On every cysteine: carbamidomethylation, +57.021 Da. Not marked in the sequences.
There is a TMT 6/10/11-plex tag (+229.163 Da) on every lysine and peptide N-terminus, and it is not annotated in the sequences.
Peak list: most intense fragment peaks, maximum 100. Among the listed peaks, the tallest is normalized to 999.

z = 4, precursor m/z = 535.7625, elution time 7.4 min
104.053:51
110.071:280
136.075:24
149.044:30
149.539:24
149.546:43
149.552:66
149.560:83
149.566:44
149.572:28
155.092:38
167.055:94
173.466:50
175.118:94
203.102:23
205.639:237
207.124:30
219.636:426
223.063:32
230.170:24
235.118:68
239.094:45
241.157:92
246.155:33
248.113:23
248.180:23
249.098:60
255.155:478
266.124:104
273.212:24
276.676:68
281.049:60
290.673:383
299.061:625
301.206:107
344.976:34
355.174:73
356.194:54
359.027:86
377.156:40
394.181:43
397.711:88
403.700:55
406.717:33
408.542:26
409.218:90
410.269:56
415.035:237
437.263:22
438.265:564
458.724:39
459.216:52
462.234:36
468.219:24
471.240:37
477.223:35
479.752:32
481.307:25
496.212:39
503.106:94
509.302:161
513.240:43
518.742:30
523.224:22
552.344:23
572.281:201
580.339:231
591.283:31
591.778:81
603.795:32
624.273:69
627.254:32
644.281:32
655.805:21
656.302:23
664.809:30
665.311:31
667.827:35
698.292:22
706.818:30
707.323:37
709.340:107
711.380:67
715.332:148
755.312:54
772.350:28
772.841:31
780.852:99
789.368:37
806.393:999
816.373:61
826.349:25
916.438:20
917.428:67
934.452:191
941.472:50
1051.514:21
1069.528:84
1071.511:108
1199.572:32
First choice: AHAAMTEQHQPHYYAR
How sure: 99%
Explained intensity: 69%
Bonds covered: 15 of 15
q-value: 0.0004
Source protein: CCR4-Not complex 3'-5'-exoribonuclease subunit Ccr4 (CTHT_0068500, G0SH31)
Species: Chaetomium thermophilum
Neutral mass: 2139.021 Da
Residues whose order the peaks leave open: none
Ion assignments: M immonium 104.053; H immonium 110.071; Y immonium 136.075; y1 175.118; internal PH-CO 207.124; b2^2 219.636; intact tag 230.170; internal PH 235.118; y2 246.155; b3^2 255.155; internal QH 266.124; a1 273.212; b4^2 290.673; b1 301.206; y5^2 355.174; b5^2 356.194; internal QHQ 394.181; b6-H2O^2 397.711; y6^2 403.700; b6^2 406.717; y3 409.218; a2 410.269; b2 438.265; y7-NH3^2 459.216; b7-H2O^2 462.234; b7^2 471.240; y11^3 477.223; a3 481.307; internal TEQH 496.212; b3 509.302; internal EQHQ 523.224; a4 552.344; y4 572.281; b4 580.339; y9-NH3^2 591.778; b9^2 603.795; y10-H2O^2 655.805; y10-NH3^2 656.302; y10^2 664.809; y10^2+i 665.311; b10^2 667.827; y11-NH3^2 706.818; y11-NH3^2+i 707.323; y5 709.340; b5 711.380; y11^2 715.332; y12^2 780.852; y6-NH3 789.368; y6 806.393; y13^2 816.373; y7-NH3 917.428; y7 934.452; b7 941.472; b8-H2O 1051.514; b8 1069.528; y8 1071.511; y9 1199.572

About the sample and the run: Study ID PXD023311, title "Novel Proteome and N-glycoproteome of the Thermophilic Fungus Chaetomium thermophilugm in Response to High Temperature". Sample from Thermochaetoides thermophila. Proteins were proteolysed with trypsin. Acquisition: HCD on Q Exactive Plus.